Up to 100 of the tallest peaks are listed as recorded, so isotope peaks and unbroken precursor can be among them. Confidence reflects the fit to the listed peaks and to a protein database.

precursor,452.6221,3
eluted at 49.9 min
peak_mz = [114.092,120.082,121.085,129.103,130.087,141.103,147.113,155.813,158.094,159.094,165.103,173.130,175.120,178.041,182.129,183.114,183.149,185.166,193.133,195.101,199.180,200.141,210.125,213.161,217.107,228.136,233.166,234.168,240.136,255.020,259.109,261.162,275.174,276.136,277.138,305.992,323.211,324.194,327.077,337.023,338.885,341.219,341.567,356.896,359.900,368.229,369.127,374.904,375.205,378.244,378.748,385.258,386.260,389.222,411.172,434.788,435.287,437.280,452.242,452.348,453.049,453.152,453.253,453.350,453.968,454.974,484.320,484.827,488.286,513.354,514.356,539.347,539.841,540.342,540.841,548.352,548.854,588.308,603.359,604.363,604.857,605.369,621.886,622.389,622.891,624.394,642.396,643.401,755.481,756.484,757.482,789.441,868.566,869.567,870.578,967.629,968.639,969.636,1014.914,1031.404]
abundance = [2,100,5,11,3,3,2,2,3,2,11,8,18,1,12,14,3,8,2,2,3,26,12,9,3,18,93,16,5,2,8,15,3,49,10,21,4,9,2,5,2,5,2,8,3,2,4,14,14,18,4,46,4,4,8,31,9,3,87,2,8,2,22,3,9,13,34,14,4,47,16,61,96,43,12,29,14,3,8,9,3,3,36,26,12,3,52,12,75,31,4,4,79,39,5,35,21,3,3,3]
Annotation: 175.120 = y(1) +R; 385.258 = y(3) +PI; 193.133 = y(3)++; 513.354 = y(4) +K; 642.396 = y(5) +E; 755.481 = y(6) +L; 378.244 = y(6)++; 868.566 = y(7) +I; 434.788 = y(7)++; 967.629 = y(8) +V; 484.320 = y(8)++; 548.352 = y(9)++ +Q; 621.886 = y(10)++ +F; 261.162 = b(2) +LF; 389.222 = b(3) +Q; 488.286 = b(4) +V; 158.094 = y(1)-NH3; 368.229 = y(3)-NH3; 624.394 = y(5)-H2O; 539.347 = y(9)-H2O++; 539.841 = y(9)-NH3++; 233.166 = a(2); 185.166 = internal VI-CO; 200.141 = internal QV-CO; 213.161 = internal VI; 228.136 = internal QV; 276.136 = internal FQ; 341.219 = internal QVI; 375.205 = internal FQV; 120.082 = Imm-F; 121.085 = Imm-F isotope; 234.168 = a(2) isotope; 277.138 = internal FQ isotope; 378.748 = y(6)++ isotope; 386.260 = y(3) isotope; 435.287 = y(7)++ isotope; 514.356 = y(4) isotope; 540.342 = y(9)-NH3++ isotope; 540.841 = y(9)-NH3++ 2nd isotope; 548.854 = y(9)++ isotope; 622.389 = y(10)++ isotope; 622.891 = y(10)++ 2nd isotope; 643.401 = y(5) isotope; 756.484 = y(6) isotope; 757.482 = y(6) 2nd isotope; 869.567 = y(7) isotope; 870.578 = y(7) 2nd isotope; 968.639 = y(8) isotope; 969.636 = y(8) 2nd isotope
What it could be: {"LFQVILEKPIR": "99%"}
PTMs: none
Chemical formula: C65H110N16O15
Calculated mass: 1354.8337 Da
Explained intensity: 77%
Cleavages seen: 9 of 10
Protein: Protein kinase C zeta type (PRKCZ, Q05513)
Location: 466-476

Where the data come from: The sample derives from Homo sapiens. Fragmentation mode: HCD.